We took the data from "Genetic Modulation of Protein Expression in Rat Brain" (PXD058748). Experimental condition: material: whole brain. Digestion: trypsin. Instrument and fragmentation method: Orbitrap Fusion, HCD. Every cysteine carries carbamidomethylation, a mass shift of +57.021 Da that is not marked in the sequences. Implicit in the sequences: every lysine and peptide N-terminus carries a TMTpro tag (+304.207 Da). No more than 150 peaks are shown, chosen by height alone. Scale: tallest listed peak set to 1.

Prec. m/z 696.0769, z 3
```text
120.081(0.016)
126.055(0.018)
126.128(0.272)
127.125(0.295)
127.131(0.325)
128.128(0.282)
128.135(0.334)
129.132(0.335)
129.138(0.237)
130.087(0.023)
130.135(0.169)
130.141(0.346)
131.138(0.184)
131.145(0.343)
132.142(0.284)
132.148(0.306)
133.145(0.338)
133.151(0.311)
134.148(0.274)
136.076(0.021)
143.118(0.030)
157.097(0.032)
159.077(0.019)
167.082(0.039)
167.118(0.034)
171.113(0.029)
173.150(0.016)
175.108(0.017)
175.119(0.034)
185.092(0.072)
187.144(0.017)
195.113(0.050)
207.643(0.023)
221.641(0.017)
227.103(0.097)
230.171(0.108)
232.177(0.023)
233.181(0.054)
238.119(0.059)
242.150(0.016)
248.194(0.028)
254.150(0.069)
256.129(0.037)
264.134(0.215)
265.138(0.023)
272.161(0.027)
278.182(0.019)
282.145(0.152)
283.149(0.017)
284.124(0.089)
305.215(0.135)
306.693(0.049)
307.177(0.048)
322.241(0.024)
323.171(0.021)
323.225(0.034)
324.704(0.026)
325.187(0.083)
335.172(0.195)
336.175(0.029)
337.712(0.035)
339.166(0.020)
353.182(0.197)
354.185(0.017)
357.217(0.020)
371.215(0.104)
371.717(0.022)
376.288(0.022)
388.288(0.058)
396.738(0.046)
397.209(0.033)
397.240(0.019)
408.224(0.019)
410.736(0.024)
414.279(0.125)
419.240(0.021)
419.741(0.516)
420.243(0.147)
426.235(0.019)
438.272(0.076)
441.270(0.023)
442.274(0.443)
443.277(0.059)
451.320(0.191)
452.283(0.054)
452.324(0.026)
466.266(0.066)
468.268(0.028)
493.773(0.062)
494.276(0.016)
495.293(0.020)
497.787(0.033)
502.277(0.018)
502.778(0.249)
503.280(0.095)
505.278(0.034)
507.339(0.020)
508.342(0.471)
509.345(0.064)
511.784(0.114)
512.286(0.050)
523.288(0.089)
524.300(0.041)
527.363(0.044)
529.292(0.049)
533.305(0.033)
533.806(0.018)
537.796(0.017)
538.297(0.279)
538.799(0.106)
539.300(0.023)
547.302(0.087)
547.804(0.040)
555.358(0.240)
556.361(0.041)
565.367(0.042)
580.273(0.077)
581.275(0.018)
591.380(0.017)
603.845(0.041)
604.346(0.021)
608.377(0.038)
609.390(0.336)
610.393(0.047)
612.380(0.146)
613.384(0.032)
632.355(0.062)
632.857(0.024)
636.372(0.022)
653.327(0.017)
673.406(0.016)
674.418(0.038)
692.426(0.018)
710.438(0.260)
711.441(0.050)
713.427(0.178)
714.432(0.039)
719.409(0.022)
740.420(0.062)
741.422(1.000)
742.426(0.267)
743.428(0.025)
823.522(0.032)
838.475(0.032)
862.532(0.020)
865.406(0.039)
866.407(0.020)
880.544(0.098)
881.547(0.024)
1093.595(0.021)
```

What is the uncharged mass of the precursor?
2085.209 Da = 3 × (m/z − 1.00728).

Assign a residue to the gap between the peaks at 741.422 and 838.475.
The gap comes to 97.053. The residue that fits is proline (P), residue mass 97.053.

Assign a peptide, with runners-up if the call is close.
{"HLGEPPSALGLTTGK": "99%"}

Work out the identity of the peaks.
451.32 = y1, 508.34 = y2, 609.39 = y3, 710.44 = y4, 823.52 = y5, 880.54 = y6, 673.41 = y11 2+, 442.27 = b1, 221.64 = b1 2+, 555.36 = b2, 278.18 = b2 2+, 612.38 = b3, 306.69 = b3 2+, 741.42 = b4, 371.22 = b4 2+, 838.48 = b5, 419.74 = b5 2+, 468.27 = b6 2+, 511.78 = b7 2+, 1093.60 = b8, 547.30 = b8 2+, 603.85 = b9 2+, 632.36 = b10 2+, 591.38 = y3-H2O, 692.43 = y4-H2O, 862.53 = y6-H2O, 410.74 = b5-H2O 2+, 502.78 = b7-H2O 2+, 538.30 = b8-H2O 2+, 414.28 = a1, 527.36 = a2, 713.43 = a4, 143.12 = internal LG-CO, 157.10 = internal PS-CO, 159.08 = internal SA, 167.08 = internal PS-H2O, 167.12 = internal PP-CO, 171.11 = internal LG, 185.09 = internal PS, 195.11 = internal PP, 227.10 = internal EP, 238.12 = internal PSA-H2O, 242.15 = internal ALG, 254.15 = internal SAL-H2O, 256.13 = internal PSA, 264.13 = internal PPS-H2O, 272.16 = internal SAL, 282.15 = internal PPS, 284.12 = internal GEP, 353.18 = internal PPSA, 397.21 = internal LGEP, 426.24 = internal PSALG, 466.27 = internal PPSAL, 523.29 = internal PPSALG, 305.22 = whole tag, 126.13 = reporter ion, 127.13 = reporter ion, 127.13 = reporter ion, 128.13 = reporter ion, 128.14 = reporter ion, 129.13 = reporter ion, 129.14 = reporter ion, 130.14 = reporter ion, 130.14 = reporter ion, 131.14 = reporter ion, 131.15 = reporter ion, 132.14 = reporter ion, 132.15 = reporter ion, 133.15 = reporter ion, 133.15 = reporter ion, 134.15 = reporter ion, 265.14 = internal PPS-H2O M+1, 283.15 = internal PPS M+1, 354.19 = internal PPSA M+1, 371.72 = b4 2+ M+1, 420.24 = b5 2+ M+1, 443.28 = b1 M+1, 452.32 = y1 M+1, 503.28 = b7-H2O 2+ M+1, 509.35 = y2 M+1, 512.29 = b7 2+ M+1, 538.80 = b8-H2O 2+ M+1, 539.30 = b8-H2O 2+ M+2, 547.80 = b8 2+ M+1, 556.36 = b2 M+1, 604.35 = b9 2+ M+1, 610.39 = y3 M+1, 613.38 = b3 M+1, 632.86 = b10 2+ M+1, 711.44 = y4 M+1, 714.43 = a4 M+1, 742.43 = b4 M+1, 743.43 = b4 M+2, 881.55 = y6 M+1

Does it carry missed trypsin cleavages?
None present.